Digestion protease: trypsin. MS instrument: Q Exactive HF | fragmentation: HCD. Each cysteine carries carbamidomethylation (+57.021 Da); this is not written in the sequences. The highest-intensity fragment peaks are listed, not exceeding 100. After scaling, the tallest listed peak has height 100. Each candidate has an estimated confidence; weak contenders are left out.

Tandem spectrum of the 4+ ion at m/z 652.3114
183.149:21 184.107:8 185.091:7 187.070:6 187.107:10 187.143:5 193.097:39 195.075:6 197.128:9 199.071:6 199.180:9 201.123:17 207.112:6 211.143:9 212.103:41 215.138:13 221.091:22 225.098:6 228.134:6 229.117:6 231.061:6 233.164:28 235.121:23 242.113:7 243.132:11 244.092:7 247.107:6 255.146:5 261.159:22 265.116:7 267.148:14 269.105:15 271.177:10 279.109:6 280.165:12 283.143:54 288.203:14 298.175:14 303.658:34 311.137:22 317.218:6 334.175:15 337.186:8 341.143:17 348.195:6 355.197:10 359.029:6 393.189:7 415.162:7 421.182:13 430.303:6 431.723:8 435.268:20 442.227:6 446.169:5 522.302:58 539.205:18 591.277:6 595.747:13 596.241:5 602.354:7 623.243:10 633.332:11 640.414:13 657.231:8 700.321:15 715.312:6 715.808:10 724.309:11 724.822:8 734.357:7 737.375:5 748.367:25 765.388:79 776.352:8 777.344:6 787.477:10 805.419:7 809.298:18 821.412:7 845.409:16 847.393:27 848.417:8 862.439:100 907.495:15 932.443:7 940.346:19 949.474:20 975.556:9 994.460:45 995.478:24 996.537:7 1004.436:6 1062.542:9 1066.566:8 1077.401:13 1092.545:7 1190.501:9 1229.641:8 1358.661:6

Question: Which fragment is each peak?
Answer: 288.20 = y2 +LR; 435.27 = y3 +F; 522.30 = y4 +S; 765.39 = y6 +NE; 862.44 = y7 +P; 431.72 = y7++; 949.47 = y8 +S; 1062.54 = y9 +L; 187.07 = b2 +DA; 421.18 = b4 +PH; 809.30 = b8; 940.35 = b9 +M; 1077.40 = b10 +H; 539.21 = b10++; 595.75 = b11++ +L; 724.31 = b14++ +LSG; 271.18 = y2-NH3; 633.33 = y5-H2O; 748.37 = y6-NH3; 845.41 = y7-NH3; 932.44 = y8-NH3; 715.31 = b14-H2O++; 393.19 = a4; 242.11 = internal SGP; 280.17 = internal PLS-H2O; 298.18 = internal PLS; 341.14 = internal PNE; 355.20 = internal LSGP; 623.24 = internal PHSEGD; 715.81 = b14-H2O++ iso1

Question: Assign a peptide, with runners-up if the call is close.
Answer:
1) DAPHSEGDMHLLSGPLSPNESFLR (0.99)

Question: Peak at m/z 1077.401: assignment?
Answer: Assignment for m/z 1077.401: b10, i.e. the first 10 residues (DAPHSEGDMH), charge 1+.

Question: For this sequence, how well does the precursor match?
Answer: Using the theoretical m/z of 652.3131, one obtains an error of -2.5 ppm.

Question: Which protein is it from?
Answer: E3 ubiquitin-protein ligase HERC2 (HERC2, O95714, Homo sapiens), residues 352 to 375.